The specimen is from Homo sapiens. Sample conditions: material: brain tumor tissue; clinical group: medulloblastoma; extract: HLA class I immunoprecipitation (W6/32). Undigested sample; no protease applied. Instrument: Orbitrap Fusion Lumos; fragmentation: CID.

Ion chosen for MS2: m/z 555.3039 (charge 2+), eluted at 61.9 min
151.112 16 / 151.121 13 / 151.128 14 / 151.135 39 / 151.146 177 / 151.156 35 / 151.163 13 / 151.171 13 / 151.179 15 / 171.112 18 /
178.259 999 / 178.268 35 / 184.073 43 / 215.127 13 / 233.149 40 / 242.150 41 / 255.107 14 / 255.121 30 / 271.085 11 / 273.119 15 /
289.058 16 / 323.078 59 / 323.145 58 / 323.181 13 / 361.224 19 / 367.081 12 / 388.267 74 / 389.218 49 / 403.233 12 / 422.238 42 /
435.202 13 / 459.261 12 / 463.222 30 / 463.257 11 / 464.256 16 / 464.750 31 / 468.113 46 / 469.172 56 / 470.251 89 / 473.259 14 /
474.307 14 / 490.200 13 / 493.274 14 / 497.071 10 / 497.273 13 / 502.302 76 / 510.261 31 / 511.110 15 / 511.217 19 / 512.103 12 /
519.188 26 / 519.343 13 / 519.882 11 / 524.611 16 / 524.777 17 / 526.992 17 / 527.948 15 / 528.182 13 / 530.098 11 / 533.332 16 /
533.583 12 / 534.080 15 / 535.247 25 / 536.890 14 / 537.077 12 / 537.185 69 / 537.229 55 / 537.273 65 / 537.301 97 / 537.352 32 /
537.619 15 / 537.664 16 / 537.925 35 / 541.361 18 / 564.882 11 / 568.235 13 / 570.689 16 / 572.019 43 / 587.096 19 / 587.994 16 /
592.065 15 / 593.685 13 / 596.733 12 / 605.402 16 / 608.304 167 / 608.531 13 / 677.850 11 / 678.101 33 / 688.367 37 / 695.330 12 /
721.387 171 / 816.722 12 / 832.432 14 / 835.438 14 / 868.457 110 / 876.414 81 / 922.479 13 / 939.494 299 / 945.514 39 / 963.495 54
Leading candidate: AVAFLDAFQK [99%]
Modified residues: none
Monoisotopic mass: 1108.5917 Da
Precursor error: +1.4 ppm
Explained intensity: 28%
Bonds covered: 8 of 9
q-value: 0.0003
From protein: Protein MTSS 2 (MTSS2, Q765P7)
Protein positions: 50-59
Species: Homo sapiens
Order taken from the database: A1-V2
Peak identities: 939.494 y8, 721.387 y6, 608.304 y5, 868.457 y7, 470.251 y8++, 502.302 b5, 963.495 b9, 389.218 b4, 422.238 y3, 242.150 b3, 688.367 b7, 361.224 a4, 171.112 b2, 493.274 y4, 474.307 a5, 835.438 b8